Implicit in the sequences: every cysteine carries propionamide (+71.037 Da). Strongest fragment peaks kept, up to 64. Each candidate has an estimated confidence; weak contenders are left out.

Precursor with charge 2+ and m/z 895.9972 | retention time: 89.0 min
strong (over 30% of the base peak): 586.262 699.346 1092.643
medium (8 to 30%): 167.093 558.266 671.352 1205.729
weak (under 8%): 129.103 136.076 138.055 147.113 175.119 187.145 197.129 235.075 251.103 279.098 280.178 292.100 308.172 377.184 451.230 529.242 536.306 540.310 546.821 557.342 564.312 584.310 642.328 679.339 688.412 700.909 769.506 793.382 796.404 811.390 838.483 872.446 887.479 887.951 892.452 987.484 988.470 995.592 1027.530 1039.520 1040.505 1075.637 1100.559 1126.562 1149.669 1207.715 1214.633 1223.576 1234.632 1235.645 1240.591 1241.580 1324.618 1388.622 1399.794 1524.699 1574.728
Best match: no reliable match
Precursor neutral mass: 1789.980 Da

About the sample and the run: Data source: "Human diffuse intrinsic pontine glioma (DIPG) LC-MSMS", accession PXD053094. Source organism: Homo sapiens. Sample details: material: anti-Flag immunoprecipitate from whole-cell lysate; extract: Flag affinity pull-down, SDS-PAGE gel bands. The peptides result from digestion with trypsin. Instrument and fragmentation method: Q Exactive HF, HCD.